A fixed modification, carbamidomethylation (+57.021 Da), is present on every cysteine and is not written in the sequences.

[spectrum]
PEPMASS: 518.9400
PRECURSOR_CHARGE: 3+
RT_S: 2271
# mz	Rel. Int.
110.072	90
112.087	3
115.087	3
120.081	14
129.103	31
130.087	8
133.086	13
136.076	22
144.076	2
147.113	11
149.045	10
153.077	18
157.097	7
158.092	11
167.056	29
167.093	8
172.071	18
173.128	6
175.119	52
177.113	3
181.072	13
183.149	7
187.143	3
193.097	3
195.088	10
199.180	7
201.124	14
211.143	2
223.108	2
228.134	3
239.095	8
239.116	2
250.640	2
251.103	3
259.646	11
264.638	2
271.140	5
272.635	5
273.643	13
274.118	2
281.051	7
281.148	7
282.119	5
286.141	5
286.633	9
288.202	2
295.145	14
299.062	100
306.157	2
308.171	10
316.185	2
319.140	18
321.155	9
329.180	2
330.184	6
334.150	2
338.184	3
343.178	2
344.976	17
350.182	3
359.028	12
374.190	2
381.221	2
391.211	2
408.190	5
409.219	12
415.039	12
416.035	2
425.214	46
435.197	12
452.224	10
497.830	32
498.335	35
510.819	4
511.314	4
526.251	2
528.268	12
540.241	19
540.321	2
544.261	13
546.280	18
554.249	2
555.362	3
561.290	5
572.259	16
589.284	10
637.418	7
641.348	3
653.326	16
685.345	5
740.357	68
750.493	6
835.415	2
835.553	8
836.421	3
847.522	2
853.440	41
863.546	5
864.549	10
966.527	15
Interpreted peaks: 175.119 y1 +R, 338.184 y2 +Y, 425.214 y3 +S, 540.241 y4 +D, 653.326 y5 +L, 740.357 y6 +S, 853.440 y7 +L, 966.527 y8 +L, 181.072 b1 +(carb)-H, 282.119 b2 +T, 452.224 b4 +LG, 589.284 b5 +H, 295.145 b5++, 158.092 y1-NH3, 321.155 y2-NH3, 408.190 y3-NH3, 836.421 y7-NH3, 286.141 b5-H2O++, 153.077 a1, 561.290 a5, 167.093 internal GH-CO, 173.128 internal LS-CO, 195.088 internal GH, 201.124 internal LS, 223.108 internal SY-CO, 251.103 internal SY, 308.171 internal LGH, 409.219 internal TLGH, 110.072 Imm-H, 112.087 Imm-R-NH3, 136.076 Imm-Y
Candidate sequences:
1. (carb)-HTLGHLLSLDSYR, 0.99
Mods: carbamylation on the N-terminus | Elemental formula: C68H107N21O21 | Error: +2.0 ppm | Organism: Homo sapiens | Measured neutral mass: 1553.798 Da

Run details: Taxon: Homo sapiens. Experimental condition: material: lung tissue; clinical group: lung squamous cell carcinoma tumor; method: label-free LC-MS/MS, Q Exactive, basic reversed-phase fractionation; fraction: bRPLC fraction 11. The protease used was trypsin. Acquired with HCD fragmentation.